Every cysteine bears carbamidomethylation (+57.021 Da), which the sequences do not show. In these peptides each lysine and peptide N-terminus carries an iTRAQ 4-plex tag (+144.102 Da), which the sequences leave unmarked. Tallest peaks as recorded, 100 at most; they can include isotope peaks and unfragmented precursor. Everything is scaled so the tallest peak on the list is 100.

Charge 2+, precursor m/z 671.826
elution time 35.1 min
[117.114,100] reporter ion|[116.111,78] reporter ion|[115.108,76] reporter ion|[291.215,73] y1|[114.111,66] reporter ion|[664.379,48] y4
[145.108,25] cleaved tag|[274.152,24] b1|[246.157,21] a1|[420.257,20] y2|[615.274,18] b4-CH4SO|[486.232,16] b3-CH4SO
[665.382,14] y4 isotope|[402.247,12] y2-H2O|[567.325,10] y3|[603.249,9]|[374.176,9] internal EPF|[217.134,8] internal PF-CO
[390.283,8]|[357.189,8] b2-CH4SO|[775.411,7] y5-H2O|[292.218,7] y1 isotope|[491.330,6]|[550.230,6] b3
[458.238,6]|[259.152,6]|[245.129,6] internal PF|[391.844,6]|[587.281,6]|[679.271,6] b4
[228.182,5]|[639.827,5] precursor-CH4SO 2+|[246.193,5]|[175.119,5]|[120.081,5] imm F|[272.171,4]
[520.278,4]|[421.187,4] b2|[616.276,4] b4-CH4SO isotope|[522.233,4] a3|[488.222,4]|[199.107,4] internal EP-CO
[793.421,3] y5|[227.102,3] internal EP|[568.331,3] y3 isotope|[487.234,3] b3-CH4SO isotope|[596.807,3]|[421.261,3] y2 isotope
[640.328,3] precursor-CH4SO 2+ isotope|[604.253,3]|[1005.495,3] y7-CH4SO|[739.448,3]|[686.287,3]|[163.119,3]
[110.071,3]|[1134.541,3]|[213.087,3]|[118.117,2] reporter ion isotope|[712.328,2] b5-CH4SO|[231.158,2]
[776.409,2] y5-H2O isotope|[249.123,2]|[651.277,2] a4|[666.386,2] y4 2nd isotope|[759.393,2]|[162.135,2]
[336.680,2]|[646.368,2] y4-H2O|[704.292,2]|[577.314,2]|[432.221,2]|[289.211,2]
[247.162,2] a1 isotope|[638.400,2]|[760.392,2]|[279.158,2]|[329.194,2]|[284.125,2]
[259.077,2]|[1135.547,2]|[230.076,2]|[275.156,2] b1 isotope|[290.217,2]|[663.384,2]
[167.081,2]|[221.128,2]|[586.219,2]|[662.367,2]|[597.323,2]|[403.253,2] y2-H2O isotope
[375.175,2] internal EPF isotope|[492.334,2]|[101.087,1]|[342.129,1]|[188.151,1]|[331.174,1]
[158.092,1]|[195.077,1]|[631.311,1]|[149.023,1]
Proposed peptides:
#1 EM[Oxidation]EEPFEK 99%
Chemical formula: C53[13C]6H91N11[15N]2O20S
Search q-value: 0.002
Source protein: Adenylosuccinate lyase (ADSL, P30566)
Residues: 277-284
Organism: Homo sapiens
Precursor neutral mass: 1341.637 Da
Residues whose order the peaks leave open: none

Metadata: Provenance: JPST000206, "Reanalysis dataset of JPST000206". Organism of origin: Homo sapiens. Digestion enzyme: trypsin. The spectra were recorded on LTQ Orbitrap Velos.